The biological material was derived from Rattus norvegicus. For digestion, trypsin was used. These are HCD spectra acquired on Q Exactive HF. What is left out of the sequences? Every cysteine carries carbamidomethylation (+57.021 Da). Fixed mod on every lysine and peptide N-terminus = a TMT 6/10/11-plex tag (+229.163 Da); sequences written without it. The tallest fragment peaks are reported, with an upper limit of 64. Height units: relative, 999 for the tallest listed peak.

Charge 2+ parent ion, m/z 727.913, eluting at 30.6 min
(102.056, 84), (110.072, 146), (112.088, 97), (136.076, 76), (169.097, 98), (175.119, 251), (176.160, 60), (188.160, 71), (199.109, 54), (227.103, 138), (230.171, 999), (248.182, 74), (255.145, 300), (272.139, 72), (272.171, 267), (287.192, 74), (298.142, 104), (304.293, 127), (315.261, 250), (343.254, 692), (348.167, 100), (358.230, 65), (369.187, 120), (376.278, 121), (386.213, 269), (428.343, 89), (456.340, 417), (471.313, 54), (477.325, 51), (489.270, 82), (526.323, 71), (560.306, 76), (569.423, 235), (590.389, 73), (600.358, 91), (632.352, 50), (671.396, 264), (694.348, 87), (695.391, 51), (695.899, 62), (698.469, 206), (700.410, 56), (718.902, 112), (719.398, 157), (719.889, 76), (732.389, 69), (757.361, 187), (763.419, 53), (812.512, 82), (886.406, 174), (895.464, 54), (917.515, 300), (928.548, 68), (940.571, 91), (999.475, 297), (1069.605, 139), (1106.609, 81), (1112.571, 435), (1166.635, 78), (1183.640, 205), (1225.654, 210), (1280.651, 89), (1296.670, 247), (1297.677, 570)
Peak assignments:
102.056 → imm(E)
112.088 → imm(R-NH3)
175.119 → y1
230.171 → whole tag
255.145 → y2-NH3
272.171 → y2
315.261 → a1
343.254 → b1
369.187 → y3-NH3
386.213 → y3
428.343 → a2
456.340 → b2
569.423 → b3
698.469 → b4
718.902 → precursor-H2O^2
719.398 → precursor-NH3^2
757.361 → y6
812.512 → b5
886.406 → y7
940.571 → b6
999.475 → y8
1069.605 → b7
1112.571 → y9
1166.635 → b8-NH3
1183.640 → b8
Peptide: LIIENQENPR
ID confidence: secure, 99%
PTMs: only the fixed ones | Explained intensity: 59% | Residues the ladder does not order: none